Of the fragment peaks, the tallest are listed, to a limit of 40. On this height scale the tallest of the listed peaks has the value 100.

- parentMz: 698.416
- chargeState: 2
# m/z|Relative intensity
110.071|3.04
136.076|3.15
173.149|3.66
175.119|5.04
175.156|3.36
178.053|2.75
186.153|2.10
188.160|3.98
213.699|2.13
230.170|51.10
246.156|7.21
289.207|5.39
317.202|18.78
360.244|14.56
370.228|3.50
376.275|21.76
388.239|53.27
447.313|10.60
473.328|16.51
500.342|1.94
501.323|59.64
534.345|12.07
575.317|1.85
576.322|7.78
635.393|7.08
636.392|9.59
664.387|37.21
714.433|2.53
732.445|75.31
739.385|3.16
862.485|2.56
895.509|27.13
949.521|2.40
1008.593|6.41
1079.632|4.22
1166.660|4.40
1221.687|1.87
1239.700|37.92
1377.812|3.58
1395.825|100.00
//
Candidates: {"(tmt)-SAIYPTSAK(tmt)": "near certain, 99%"}
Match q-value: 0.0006
Taxon: Homo sapiens
Measured neutral mass: 1394.817 Da
Residues whose order the peaks leave open: none
Peaks accounted for: 376.275 (y1); 447.313 (y2); 534.345 (y3); 635.393 (y4); 732.445 (y5); 895.509 (y6); 1008.593 (y7); 1079.632 (y8); 317.202 (b1); 388.239 (b2); 501.323 (b3); 664.387 (b4); 862.485 (b6); 949.521 (b7); 714.433 (y5-H2O); 370.228 (b2-H2O); 289.207 (a1); 360.244 (a2); 473.328 (a3); 636.392 (a4); 1395.825 (precursor); 136.076 (imm Y); 230.170 (intact tag)

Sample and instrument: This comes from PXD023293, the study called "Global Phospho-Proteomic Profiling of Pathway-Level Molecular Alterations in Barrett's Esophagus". The sample originates from Homo sapiens. Sample conditions: material: esophageal biopsy; multiplexed: Barrett's esophagus, paired adjacent normal and non-Barrett's control biopsies. The proteins had been digested by trypsin. Note that the instrument was Q Exactive HF-X. Multiply charged fragments may be listed at their singly charged m/z, since the data were charge-deconvoluted.